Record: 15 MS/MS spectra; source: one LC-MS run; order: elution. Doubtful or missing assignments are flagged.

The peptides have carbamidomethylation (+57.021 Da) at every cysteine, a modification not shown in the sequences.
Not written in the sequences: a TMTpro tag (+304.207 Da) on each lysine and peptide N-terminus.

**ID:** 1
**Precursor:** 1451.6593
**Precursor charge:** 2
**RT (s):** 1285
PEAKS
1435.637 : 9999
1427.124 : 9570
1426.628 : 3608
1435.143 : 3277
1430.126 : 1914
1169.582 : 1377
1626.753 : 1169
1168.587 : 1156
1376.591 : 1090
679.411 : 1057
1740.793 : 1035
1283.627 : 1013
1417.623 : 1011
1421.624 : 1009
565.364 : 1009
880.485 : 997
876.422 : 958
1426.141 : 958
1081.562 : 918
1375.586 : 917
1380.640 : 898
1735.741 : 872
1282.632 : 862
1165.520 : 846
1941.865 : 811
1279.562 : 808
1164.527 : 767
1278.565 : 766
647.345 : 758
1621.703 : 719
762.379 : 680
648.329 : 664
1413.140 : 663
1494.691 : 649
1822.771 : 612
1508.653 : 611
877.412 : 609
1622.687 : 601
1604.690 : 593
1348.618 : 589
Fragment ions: 565.364 -> y2; 648.329 -> b3; 679.411 -> y3; 762.379 -> b4; 876.422 -> b5; 880.485 -> y5; 1081.562 -> y7; 1164.527 -> b8; 1168.587 -> y8; 1169.582 -> y8 iso1; 1278.565 -> b9; 1279.562 -> b9 iso1; 1282.632 -> y9; 1283.627 -> y9 iso1; 1375.586 -> b10-NH3; 1376.591 -> b10-NH3 iso1
Proposed sequence: NNN[Deamidated]NNSSNNNNNNSSNSNNNK (confidence 30%); or NNNN[Deamidated]NSSNNNNNNSSNSNNNK (confidence 25%); or NN[Deamidated]NNNSSNNNNNNSSNSNNNK (confidence 20%); or N[Deamidated]NNNNSSNNNNNNSSNSNNNK (confidence 20%)
Same sequence; the site is what is uncertain.

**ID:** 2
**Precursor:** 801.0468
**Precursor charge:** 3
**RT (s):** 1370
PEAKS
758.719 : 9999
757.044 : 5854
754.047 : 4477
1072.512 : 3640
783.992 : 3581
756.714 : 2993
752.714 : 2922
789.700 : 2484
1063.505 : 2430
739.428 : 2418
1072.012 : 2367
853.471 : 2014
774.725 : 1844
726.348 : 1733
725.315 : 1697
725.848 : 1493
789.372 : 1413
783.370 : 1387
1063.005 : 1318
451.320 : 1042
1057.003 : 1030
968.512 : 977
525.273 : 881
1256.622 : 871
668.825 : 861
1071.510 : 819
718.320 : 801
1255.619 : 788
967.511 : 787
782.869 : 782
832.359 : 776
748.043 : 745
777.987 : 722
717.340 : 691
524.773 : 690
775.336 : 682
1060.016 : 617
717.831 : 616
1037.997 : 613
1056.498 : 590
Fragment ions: 451.320 -> y1; 524.773 -> b7-NH3++; 525.273 -> b7-NH3++ iso1; 668.825 -> b10-H3PO4++; 725.848 -> b11-H3PO4++; 726.348 -> b11-H3PO4++ iso1; 739.428 -> y4; 782.869 -> b12-H3PO4++; 783.370 -> b12-H3PO4++ iso1; 853.471 -> y5; 967.511 -> y6
Proposed sequence: TNTSSRNSS[Phospho]N[Deamidated]NNSSNK (confidence 30%); or TNTSSRN[Deamidated]SS[Phospho]NNNSSNK (confidence 20%); or TN[Deamidated]TSSRNSS[Phospho]NNNSSNK (confidence 20%)

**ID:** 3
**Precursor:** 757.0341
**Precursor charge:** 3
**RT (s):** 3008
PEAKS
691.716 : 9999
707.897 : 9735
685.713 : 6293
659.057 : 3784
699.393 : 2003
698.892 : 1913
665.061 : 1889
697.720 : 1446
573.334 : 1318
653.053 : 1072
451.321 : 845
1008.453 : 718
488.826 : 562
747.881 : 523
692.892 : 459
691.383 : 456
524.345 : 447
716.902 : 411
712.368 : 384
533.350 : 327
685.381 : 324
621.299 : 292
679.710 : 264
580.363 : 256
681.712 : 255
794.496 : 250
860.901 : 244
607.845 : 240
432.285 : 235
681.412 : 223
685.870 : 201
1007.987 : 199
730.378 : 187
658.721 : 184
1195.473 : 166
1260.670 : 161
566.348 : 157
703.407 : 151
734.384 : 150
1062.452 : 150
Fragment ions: 432.285 -> b3-H3PO4++; 451.321 -> y1; 488.826 -> b4-H3PO4++; 524.345 -> b5-H3PO4++; 566.348 -> y2; 573.334 -> b5++; 607.845 -> b6-H3PO4++; 703.407 -> y3; 860.901 -> b10-H3PO4++; 1195.473 -> y7
Proposed sequence: KGS[Phospho]IAS[Phospho]SS[Phospho]HDK (confidence 45%); or KGS[Phospho]IAS[Phospho]S[Phospho]SHDK (confidence 35%); or KGS[Phospho]IASS[Phospho]S[Phospho]HDK (confidence 10%)
Same sequence; the site is what is uncertain.

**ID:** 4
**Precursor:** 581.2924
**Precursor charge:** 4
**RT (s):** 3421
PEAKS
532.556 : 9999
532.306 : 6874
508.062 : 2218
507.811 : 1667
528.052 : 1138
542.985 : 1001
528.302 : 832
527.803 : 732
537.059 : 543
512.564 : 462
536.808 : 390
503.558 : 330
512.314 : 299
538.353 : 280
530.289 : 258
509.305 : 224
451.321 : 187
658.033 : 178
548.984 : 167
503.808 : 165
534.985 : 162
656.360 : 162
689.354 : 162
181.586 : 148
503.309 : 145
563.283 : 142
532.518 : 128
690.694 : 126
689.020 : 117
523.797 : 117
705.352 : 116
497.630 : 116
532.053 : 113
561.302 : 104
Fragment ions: 451.321 -> y1; 509.305 -> b3++; 538.353 -> y2; 705.352 -> y3
Proposed sequence: S[Phospho]KLS[Phospho]RNYS[Phospho]SK (confidence 25%); or S[Phospho]KLSRNY[Phospho]S[Phospho]SK (confidence 10%)
Same sequence; the site is what is uncertain.

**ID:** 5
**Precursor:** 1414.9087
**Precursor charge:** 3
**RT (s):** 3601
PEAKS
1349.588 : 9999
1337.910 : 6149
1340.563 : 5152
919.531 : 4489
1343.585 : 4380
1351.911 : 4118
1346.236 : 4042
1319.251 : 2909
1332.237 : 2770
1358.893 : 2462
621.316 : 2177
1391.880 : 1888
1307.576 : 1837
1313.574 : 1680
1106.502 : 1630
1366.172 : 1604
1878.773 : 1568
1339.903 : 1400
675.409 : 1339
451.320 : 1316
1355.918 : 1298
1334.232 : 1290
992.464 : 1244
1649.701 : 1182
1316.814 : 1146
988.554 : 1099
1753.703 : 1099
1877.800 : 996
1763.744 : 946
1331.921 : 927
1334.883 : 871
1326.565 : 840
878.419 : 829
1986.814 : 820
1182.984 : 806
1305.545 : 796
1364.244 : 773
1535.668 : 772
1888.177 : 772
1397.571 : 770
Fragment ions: 451.320 -> y1; 621.316 -> b3; 675.409 -> y3; 878.419 -> b5; 919.531 -> y5; 988.554 -> y6-H3PO4; 992.464 -> b6; 1106.502 -> b7; 1307.576 -> b9; 1535.668 -> b11; 1649.701 -> b12; 1763.744 -> b13; 1877.800 -> b14
Proposed sequence: NSDEQNNSNNNNNNSS[Phospho]SSNFCSNNNS[Phospho]PFSHK at M+1 (confidence 15%); or NSDEQNNSNNNNNNS[Phospho]SSSNFCSNNNS[Phospho]PFSHK at M+1 (confidence 15%); or NSDEQNNSNNNNNNSSSSNFCS[Phospho]NNNS[Phospho]PFSHK at M+1 (confidence 15%); or NSDEQNNSNNNNNNSSSS[Phospho]NFCSNNNS[Phospho]PFSHK at M+1 (confidence 10%)
Same sequence; the site is what is uncertain.

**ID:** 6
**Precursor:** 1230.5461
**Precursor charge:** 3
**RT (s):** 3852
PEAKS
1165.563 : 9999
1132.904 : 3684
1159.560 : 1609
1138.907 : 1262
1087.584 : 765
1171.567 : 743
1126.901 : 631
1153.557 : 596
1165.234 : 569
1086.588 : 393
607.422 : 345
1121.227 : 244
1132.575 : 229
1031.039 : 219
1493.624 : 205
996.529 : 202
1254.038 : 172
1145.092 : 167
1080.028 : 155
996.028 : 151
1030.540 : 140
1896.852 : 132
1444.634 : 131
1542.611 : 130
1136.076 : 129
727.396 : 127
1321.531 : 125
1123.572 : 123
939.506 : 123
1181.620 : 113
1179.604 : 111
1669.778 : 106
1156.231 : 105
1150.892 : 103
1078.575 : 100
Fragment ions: 607.422 -> y2; 727.396 -> b4; 996.028 -> y11++; 996.529 -> y11++ iso1; 1030.540 -> y12-H3PO4++; 1031.039 -> y12-H3PO4++ iso1; 1086.588 -> y6; 1136.076 -> y13++; 1321.531 -> b9-H3PO4
Proposed sequence: STAYS[Phospho]ENS[Phospho]DIS[Phospho]NNKEDYNSDRK (confidence 65%)

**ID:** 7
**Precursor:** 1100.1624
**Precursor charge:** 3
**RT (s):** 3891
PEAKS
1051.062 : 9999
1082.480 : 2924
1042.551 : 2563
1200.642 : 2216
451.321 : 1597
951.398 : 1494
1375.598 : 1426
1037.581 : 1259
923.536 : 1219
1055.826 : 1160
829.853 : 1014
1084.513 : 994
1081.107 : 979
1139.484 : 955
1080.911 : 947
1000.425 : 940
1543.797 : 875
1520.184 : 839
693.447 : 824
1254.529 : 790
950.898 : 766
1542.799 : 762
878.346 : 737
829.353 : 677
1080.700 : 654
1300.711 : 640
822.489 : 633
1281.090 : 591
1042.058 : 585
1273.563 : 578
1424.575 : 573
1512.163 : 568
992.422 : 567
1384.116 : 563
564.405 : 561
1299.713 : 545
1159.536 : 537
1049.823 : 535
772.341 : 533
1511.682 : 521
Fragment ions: 451.321 -> y1; 564.405 -> y2; 693.447 -> y3; 822.489 -> y4; 829.353 -> b11-H3PO4++; 829.853 -> b11-H3PO4++ iso1; 878.346 -> b11++; 923.536 -> y5; 950.898 -> b13-H3PO4++; 951.398 -> b13-H3PO4++ iso1; 1000.425 -> b14-H3PO4++; 1037.581 -> y6; 1200.642 -> y7; 1299.713 -> y8; 1300.711 -> y8 iso1; 1542.799 -> y10; 1543.797 -> y10 iso1
Proposed sequence: EHS[Phospho]NECFTHNDNEVYNTEELK at M+1 (confidence 55%); or EHSNECFT[Phospho]HNDNEVYNTEELK at M+1 (confidence 25%)
Same sequence; the site is what is uncertain.

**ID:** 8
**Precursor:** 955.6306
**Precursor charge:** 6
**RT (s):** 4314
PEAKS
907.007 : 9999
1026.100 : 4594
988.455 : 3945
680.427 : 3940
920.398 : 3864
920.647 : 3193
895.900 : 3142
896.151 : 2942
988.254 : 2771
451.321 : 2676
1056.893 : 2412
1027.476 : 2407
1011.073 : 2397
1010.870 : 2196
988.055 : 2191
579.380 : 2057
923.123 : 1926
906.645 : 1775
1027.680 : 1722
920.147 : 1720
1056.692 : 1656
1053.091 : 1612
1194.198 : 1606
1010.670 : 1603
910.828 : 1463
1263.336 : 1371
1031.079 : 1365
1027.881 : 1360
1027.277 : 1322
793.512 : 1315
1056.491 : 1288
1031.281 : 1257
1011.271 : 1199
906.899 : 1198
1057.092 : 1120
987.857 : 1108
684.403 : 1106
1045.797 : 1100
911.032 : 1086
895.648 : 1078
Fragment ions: 451.321 -> y1; 579.380 -> y2; 680.427 -> y3; 684.403 -> y12+++; 793.512 -> y4; 1026.100 -> y12++
Proposed sequence: QEGNTDEQEHIQS[Phospho]DHHDDKSN[Deamidated]GNNEEPVELKEEEITQK at M+1 (confidence 15%); or QEGNTDEQEHIQSDHHDDKS[Phospho]NGNNEEPVELKEEEITQK at M+2 (confidence 10%); or QEGNTDEQEHIQS[Phospho]DHHDDKSNGNNEEPVELKEEEITQK at M+2 (confidence 10%); or QEGNT[Phospho]DEQEHIQSDHHDDKSNGNNEEPVELKEEEITQK at M+2 (confidence 10%)

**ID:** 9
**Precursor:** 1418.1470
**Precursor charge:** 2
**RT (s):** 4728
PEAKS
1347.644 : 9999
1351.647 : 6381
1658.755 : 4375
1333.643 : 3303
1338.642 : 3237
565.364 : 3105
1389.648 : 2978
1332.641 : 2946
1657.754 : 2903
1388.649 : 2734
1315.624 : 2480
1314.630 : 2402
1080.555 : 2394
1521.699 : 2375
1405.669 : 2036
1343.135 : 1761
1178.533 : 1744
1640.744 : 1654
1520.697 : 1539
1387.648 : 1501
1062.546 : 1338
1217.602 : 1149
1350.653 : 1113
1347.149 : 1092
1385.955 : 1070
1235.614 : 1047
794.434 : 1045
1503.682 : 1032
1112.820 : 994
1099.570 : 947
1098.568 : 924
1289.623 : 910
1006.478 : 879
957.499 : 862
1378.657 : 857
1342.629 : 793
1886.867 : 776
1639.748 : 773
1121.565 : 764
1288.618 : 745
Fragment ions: 565.364 -> y2; 794.434 -> y4; 957.499 -> y5; 1080.555 -> b7-H3PO4; 1178.533 -> b7; 1332.641 -> b9-H3PO4; 1333.643 -> b9-H3PO4 iso1; 1387.648 -> y9-H2O; 1388.649 -> y9-NH3; 1389.648 -> y9-NH3 iso1; 1405.669 -> y9; 1520.697 -> y10; 1521.699 -> y10 iso1; 1639.748 -> y11-H2O; 1657.754 -> y11; 1658.755 -> y11 iso1
Proposed sequence: TT[Phospho]SFELDHN[Deamidated]GNNYYNDNK (confidence 90%)
PTMs: phosphorylation on T2 and deamidation on N9; Monoisotopic mass: 2834.2682 Da

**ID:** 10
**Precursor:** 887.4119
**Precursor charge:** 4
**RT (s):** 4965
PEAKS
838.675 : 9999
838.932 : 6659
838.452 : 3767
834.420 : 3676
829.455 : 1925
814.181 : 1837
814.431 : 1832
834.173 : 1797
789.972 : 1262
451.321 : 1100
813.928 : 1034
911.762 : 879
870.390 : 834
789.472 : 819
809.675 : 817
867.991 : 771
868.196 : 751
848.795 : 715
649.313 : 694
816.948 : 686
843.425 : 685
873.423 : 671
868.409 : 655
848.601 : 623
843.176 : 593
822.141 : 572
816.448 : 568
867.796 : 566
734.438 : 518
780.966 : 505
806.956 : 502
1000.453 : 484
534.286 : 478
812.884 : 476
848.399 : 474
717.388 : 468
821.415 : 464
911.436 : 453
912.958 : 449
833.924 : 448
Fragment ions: 451.321 -> y1; 534.286 -> b2; 649.313 -> b3; 717.388 -> y3; 734.438 -> y4-H3PO4; 812.884 -> b8++; 870.390 -> b9++; 912.958 -> y10-H3PO4++
Proposed sequence: NDDS[Phospho]FKNDDS[Phospho]FKNDDS[Phospho]VK (confidence 80%)

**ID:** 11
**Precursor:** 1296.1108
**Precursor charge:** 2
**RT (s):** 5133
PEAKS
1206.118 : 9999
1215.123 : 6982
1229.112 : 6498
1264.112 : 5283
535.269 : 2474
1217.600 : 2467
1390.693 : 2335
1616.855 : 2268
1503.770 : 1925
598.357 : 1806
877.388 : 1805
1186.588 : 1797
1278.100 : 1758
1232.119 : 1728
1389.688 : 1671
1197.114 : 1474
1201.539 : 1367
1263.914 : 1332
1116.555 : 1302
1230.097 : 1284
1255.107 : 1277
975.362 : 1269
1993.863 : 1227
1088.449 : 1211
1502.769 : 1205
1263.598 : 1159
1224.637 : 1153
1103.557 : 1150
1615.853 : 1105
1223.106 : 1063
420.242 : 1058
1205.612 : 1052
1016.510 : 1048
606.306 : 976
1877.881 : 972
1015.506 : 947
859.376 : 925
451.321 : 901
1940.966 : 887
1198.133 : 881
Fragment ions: 420.242 -> b1; 451.321 -> y1; 535.269 -> b2; 598.357 -> y2; 606.306 -> b3; 877.388 -> b6-H3PO4; 975.362 -> b6; 1015.506 -> y6; 1016.510 -> y6 iso1; 1088.449 -> b7; 1103.557 -> b8-H3PO4; 1116.555 -> y7; 1201.539 -> b8; 1217.600 -> y8; 1224.637 -> y9-CH4SO; 1389.688 -> y10; 1390.693 -> y10 iso1; 1502.769 -> y11; 1503.770 -> y11 iso1; 1615.853 -> y12; 1616.855 -> y12 iso1
Proposed sequence: DDAS[Phospho]SDILTATTSTNDM[Oxidation]K at M+1 (confidence 60%); or DDASS[Phospho]DILTATTSTNDM[Oxidation]K at M+1 (confidence 40%)
Same sequence; the site is what is uncertain.

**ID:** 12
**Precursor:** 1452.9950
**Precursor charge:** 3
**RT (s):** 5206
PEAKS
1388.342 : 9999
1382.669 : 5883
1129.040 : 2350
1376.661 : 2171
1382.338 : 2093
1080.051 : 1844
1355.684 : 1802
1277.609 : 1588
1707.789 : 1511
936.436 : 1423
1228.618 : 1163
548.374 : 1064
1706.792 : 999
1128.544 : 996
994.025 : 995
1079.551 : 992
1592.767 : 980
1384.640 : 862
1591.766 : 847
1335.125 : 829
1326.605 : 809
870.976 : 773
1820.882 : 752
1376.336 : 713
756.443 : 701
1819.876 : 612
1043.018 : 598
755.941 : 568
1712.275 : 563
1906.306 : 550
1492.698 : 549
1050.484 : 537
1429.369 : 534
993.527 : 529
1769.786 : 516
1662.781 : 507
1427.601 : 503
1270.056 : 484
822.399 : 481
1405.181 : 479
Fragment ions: 548.374 -> y2; 755.941 -> y8++; 756.443 -> y8++ iso1; 993.527 -> y12-H3PO4++; 994.025 -> y12-H3PO4++ iso1; 1079.551 -> y14-H3PO4++; 1080.051 -> y14-H3PO4++ iso1; 1128.544 -> y14++; 1129.040 -> y14++ iso1; 1277.609 -> y17-NH3++; 1335.125 -> y18-NH3++; 1384.640 -> y19-NH3++; 1662.781 -> y24-NH3++
Proposed sequence: NS[Phospho]SNNNNNNTIVDISDGDYT[Phospho]NDEEGTNKPK at M+1 (confidence 20%); or NSS[Phospho]NNNNNNTIVDISDGDYT[Phospho]NDEEGTNKPK at M+1 (confidence 15%); or NS[Phospho]SNNNNNNTIVDISDGDYTNDEEGT[Phospho]NKPK at M+1 (confidence 5%); or NSS[Phospho]NNNNNNTIVDISDGDYTNDEEGT[Phospho]NKPK at M+1 (confidence 5%)
Same sequence; the site is what is uncertain.

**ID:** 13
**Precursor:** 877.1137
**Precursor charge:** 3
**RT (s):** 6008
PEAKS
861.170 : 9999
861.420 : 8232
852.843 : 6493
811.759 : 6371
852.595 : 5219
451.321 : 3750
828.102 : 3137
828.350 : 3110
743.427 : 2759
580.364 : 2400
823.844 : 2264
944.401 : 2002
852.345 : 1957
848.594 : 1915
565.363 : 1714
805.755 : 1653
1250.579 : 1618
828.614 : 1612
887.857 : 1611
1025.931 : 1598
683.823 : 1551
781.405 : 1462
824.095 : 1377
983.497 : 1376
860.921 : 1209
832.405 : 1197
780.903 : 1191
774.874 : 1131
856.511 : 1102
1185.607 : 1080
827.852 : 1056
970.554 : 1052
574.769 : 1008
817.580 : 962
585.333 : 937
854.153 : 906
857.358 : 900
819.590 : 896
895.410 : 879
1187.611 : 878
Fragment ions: 451.321 -> y1; 565.363 -> y2; 585.333 -> b8-H3PO4++; 780.903 -> b11-H3PO4++; 781.405 -> b11-H3PO4++ iso1; 970.554 -> y5; 983.497 -> b14-H3PO4++
Proposed sequence: TLNRPS[Phospho]VDEFDEYINK at M+1 (confidence 70%); or T[Phospho]LNRPSVDEFDEYINK at M+1 (confidence 15%)
Same sequence; the site is what is uncertain.

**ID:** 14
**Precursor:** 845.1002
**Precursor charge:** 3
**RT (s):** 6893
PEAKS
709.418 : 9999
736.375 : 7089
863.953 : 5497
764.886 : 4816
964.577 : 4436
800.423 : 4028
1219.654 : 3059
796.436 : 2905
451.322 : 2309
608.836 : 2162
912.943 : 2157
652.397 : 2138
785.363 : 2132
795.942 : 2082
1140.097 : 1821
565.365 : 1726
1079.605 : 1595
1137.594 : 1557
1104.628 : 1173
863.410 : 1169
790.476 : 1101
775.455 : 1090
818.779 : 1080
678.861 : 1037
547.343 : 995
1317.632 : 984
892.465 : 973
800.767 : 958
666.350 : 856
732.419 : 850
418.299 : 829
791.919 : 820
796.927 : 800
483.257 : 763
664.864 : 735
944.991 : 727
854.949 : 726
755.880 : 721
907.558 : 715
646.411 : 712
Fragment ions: 418.299 -> b1; 451.322 -> y1; 547.343 -> b2; 565.365 -> y2; 608.836 -> y9++; 646.411 -> b3; 652.397 -> y3; 666.350 -> y10++; 678.861 -> b9-H3PO4++; 709.418 -> y4; 736.375 -> b10-H3PO4++; 764.886 -> b11-H3PO4++; 775.455 -> b4; 785.363 -> b10++; 790.476 -> y5-H2O; 863.410 -> b12++; 863.953 -> b13-H3PO4++; 892.465 -> b14-H3PO4++; 907.558 -> y6; 912.943 -> b13++; 944.991 -> y15-H3PO4++; 964.577 -> y7; 1079.605 -> y8; 1104.628 -> b7-H3PO4; 1219.654 -> b8-H3PO4; 1317.632 -> b8
Proposed sequence: IEVES[Phospho]FLDHN[Deamidated]GVVGSNK (confidence 90%)
PTMs: phosphorylation on S5 and deamidation on N10; Monoisotopic mass: 2532.2758 Da

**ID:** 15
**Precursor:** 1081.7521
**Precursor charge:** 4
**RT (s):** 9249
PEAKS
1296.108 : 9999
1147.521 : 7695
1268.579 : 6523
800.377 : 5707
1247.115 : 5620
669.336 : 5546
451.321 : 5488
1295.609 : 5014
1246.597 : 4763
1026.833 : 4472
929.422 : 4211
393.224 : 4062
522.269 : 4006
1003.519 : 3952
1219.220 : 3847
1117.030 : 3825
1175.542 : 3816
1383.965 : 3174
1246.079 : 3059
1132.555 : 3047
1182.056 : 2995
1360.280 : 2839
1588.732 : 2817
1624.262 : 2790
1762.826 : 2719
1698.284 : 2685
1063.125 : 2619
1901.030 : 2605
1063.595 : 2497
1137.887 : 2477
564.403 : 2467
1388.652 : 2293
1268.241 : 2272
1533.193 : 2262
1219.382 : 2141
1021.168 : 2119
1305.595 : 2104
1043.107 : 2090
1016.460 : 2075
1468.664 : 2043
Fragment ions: 393.224 -> y3; 522.269 -> y4; 669.336 -> y5; 800.377 -> y6; 929.422 -> y7; 1003.519 -> b13-H3PO4++; 1117.030 -> b14++; 1132.555 -> b15-H3PO4++; 1147.521 -> y9; 1246.079 -> b16++; 1246.597 -> b17-H3PO4++; 1295.609 -> b17++; 1296.108 -> b17++ iso1; 1388.652 -> y11; 1588.732 -> b22++; 1624.262 -> b23++
Proposed sequence: QVEVS[Phospho]DNEEAADKEEEVTDEQLAFEMFEFAR at M+1 (confidence 90%)
PTMs: phosphorylation on S5; Monoisotopic mass: 4321.9747 Da; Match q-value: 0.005

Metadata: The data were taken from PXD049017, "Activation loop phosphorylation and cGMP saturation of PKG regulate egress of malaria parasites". The sample under study is from Plasmodium falciparum 3D7. Saponin-lysed schizonts, urea extraction, LysC/trypsin digestion, TMTpro 18-plex labelling, SMOAC (TiO2 and Fe-NTA) phosphopeptide enrichment, high-pH reversed-phase fractionation; nanoLC on 50 cm EASY-Spray column, Orbitrap DDA with HCD MS2 and SPS MS3. Experimental condition: strain: 3D7; material: schizonts; treatment: compound 2 for 2 h then washout for 15 min; extract: phosphopeptides (SMOAC TiO2 and Fe-NTA), high pH reversed-phase fraction; tmt mix: PKG-GFP control, pkg T695A and pkg T695E lines (rapamycin treated), 3 biological x 2 technical replicates; fraction: 4. The sample was digested using trypsin. These are CID spectra acquired on Orbitrap Eclipse.